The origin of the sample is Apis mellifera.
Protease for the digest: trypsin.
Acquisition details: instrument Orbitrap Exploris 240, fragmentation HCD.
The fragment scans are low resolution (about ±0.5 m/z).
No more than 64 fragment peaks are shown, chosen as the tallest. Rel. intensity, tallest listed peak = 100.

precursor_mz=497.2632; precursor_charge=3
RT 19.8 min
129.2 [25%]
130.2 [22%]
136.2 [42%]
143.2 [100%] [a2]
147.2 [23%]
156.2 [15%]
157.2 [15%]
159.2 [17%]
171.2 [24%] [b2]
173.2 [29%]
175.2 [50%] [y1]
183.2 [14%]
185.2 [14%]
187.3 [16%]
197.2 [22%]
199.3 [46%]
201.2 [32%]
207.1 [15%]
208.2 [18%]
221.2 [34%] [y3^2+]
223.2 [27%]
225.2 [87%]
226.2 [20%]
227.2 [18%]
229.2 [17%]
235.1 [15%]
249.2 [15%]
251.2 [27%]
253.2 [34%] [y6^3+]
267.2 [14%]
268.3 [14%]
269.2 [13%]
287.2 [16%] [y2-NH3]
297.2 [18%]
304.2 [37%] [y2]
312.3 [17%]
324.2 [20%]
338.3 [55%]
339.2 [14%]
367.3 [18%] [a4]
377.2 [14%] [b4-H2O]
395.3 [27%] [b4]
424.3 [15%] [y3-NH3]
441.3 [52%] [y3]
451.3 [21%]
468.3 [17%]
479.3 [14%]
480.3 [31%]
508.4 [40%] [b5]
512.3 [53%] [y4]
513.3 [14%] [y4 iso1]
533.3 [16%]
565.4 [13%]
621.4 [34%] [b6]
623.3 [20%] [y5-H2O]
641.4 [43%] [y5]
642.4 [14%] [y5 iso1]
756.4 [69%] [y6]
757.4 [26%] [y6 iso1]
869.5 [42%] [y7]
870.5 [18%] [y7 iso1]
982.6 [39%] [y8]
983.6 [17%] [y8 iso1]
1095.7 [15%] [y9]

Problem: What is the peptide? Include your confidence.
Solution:
  GISHIIIDEAHER: firm

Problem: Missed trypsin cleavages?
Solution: Missed sites: 0.

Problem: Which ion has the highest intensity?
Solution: m/z 143.2: a2, the first 2 residues (GI), charge 1+, minus CO.